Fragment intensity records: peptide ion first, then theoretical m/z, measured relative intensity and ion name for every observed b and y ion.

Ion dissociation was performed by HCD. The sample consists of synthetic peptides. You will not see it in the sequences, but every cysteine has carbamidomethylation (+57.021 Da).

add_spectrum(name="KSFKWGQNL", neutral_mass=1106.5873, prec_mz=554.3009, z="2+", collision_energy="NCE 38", mass=[132.10, 216.13, 246.14, 363.20, 367.70, 374.20, 488.75, 491.30, 617.30, 677.38, 745.40, 862.46, 892.47, 979.50], i=[67, 32, 87, 96, 20, 21, 17, 88, 50, 32, 100, 60, 70, 92], label=["y1", "b2", "y2", "b3", "b6 2+", "y3", "b8 2+", "b4", "y5", "b5", "y6", "b7", "y7", "y8"])

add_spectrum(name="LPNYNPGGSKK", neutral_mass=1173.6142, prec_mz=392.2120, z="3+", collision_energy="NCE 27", mass=[147.11, 210.13, 211.14, 275.21, 287.17, 325.19, 344.19, 362.24, 419.26, 425.72, 476.28, 482.75, 488.25, 514.76, 531.27, 573.34, 602.29, 687.38, 850.44, 964.48], i=[11, 2, 10, 5, 73, 10, 2, 4, 34, 5, 54, 16, 16, 1, 100, 66, 44, 15, 17, 13], label=["y1", "y4 2+", "b2", "y2", "y6 2+", "b3", "y7 2+", "y3", "y4", "y8 2+", "y5", "y9 2+", "b4", "b10 2+", "y10 2+", "y6", "b5", "y7", "y8", "y9"])

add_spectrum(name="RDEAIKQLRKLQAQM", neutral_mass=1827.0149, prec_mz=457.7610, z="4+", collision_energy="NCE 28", mass=[150.06, 272.14, 278.12, 349.15, 370.88, 401.18, 413.58, 421.23, 437.75, 451.28, 472.22, 476.62, 477.77, 493.96, 494.29, 517.64, 519.64, 555.82, 558.32, 560.33, 585.30, 619.87, 622.37, 676.41, 678.91, 713.39, 740.44, 775.96], i=[77, 14, 3, 1, 4, 20, 1, 8, 4, 11, 29, 3, 2, 52, 45, 74, 5, 5, 4, 100, 24, 2, 8, 3, 3, 8, 5, 4], label=["y1", "b2", "y2", "y3", "b9 3+", "b3", "b10 3+", "b7 2+", "y7 2+", "b11 3+", "b4", "y12 3+", "b8 2+", "b12 3+", "y8 2+", "b13 3+", "y13 3+", "b9 2+", "y9 2+", "b14 3+", "b5", "b10 2+", "y10 2+", "b11 2+", "y11 2+", "b6", "b12 2+", "b13 2+"])

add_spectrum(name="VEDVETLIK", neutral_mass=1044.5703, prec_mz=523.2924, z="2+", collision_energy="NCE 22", mass=[147.11, 229.12, 260.20, 344.15, 373.28, 443.21, 473.76, 474.33, 603.37, 702.44, 817.47, 946.51], i=[14, 82, 5, 15, 2, 4, 4, 5, 12, 12, 100, 24], label=["y1", "b2", "y2", "b3", "y3", "b4", "y8 2+", "y4", "y5", "y6", "y7", "y8"])

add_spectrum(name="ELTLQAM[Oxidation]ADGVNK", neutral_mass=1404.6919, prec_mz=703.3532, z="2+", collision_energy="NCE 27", mass=[147.11, 243.13, 261.16, 344.18, 360.22, 411.19, 417.25, 457.27, 475.22, 531.77, 532.27, 582.29, 585.32, 603.31, 638.83, 656.36, 750.35, 803.40, 821.38, 874.43, 949.44, 989.46, 1062.52, 1145.55, 1163.57, 1259.59], i=[7, 26, 27, 35, 3, 1, 24, 6, 11, 16, 20, 16, 6, 25, 3, 4, 33, 5, 100, 1, 74, 2, 27, 3, 28, 1], label=["y1", "b2", "y2", "b3", "y3", "y8 2+", "y4", "b4", "y9 2+", "y10 2+", "y5", "y11 2+", "b5", "y6", "y12 2+", "b6", "y7", "b7", "y8", "b8", "y9", "b9", "y10", "b11", "y11", "b12"])

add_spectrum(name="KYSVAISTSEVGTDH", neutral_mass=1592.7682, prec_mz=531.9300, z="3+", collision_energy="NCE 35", mass=[156.08, 264.62, 271.10, 292.17, 372.15, 375.21, 379.20, 429.17, 478.27, 528.24, 549.30, 657.28, 662.39, 744.32, 749.42, 845.36, 850.47, 937.50, 1066.54], i=[100, 2, 24, 4, 11, 3, 2, 63, 8, 38, 39, 12, 26, 18, 6, 6, 4, 2, 4], label=["y1", "y5 2+", "y2", "b2", "y3", "b7 2+", "b3", "y4", "b4", "y5", "b5", "y6", "b6", "y7", "b7", "y8", "b8", "b9", "b10"])

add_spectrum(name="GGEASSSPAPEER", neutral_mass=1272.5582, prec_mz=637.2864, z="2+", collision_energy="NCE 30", mass=[115.05, 175.12, 244.09, 304.16, 315.13, 402.16, 530.26, 576.23, 698.35, 785.38, 872.41, 959.44, 1030.48], i=[13, 4, 28, 5, 18, 12, 24, 5, 100, 42, 46, 51, 12], label=["b2", "y1", "b3", "y2", "b4", "b5", "y4", "b7", "y6", "y7", "y8", "y9", "y10"])

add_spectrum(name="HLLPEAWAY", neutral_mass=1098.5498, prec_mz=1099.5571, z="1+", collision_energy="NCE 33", mass=[251.15, 253.12, 364.23, 439.20, 461.29, 510.23, 590.33, 661.37, 736.33, 847.45, 849.41, 918.48], i=[100, 3, 75, 9, 2, 6, 14, 33, 60, 27, 18, 22], label=["b2", "y2", "b3", "y3", "b4", "y4", "b5", "b6", "y6", "b7", "y7", "b8"])